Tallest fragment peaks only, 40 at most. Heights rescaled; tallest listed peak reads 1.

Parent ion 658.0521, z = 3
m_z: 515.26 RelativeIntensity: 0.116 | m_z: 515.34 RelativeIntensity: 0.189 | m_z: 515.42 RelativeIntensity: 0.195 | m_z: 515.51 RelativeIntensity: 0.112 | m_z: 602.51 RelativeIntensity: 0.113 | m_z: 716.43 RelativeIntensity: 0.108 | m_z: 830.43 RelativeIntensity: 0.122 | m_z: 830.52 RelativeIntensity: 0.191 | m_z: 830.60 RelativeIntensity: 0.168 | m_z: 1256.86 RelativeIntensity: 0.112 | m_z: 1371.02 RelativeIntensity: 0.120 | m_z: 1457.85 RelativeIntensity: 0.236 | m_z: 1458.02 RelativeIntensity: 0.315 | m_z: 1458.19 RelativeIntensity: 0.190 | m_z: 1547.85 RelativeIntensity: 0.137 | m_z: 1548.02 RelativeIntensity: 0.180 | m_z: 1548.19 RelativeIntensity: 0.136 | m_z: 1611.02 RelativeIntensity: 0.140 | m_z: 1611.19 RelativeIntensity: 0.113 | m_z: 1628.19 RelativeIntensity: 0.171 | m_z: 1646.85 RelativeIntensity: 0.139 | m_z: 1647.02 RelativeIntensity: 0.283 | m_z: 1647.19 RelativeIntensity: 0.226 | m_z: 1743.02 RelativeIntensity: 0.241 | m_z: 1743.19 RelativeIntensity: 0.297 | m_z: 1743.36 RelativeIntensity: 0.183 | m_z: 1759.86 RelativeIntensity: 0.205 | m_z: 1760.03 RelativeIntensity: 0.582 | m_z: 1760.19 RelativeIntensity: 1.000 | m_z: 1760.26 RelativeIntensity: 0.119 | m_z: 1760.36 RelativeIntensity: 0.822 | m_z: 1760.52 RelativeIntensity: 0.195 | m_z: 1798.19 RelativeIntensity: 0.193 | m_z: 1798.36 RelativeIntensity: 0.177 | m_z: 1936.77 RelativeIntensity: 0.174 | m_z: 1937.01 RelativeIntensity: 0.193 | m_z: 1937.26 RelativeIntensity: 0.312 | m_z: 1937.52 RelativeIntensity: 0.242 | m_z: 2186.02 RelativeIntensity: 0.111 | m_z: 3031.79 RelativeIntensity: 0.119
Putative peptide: VLLVKPLTFMNNSGLAVR
Certainty: high
Modified residues: none
Elemental formula: C90H154N24O23S
Backbone bonds with an ion: 9 of 17
Order not shown by the fragments: V1-L2, K5-M10, G14-L15, A16-V17
Identified fragments: y5 (515.42), y6 (602.51), y7 (716.43), y8 (830.52), b11 (1256.86), b12 (1371.02), b13 (1458.02), y14 (1548.02), b15-NH3 (1611.02), b15 (1628.19), y15 (1647.02), y16-NH3 (1743.19), y16 (1760.19), b17 (1798.19)

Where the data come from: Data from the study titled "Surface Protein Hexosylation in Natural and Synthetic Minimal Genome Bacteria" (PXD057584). Species listed for the study: Mycoplasmoides genitalium G37 and Mycoplasma mycoides subsp. capri str. GM12. Digestion: trypsin. Instrument | LTQ Orbitrap Velos Pro. MS2 resolution: low (0.5 m/z tolerance).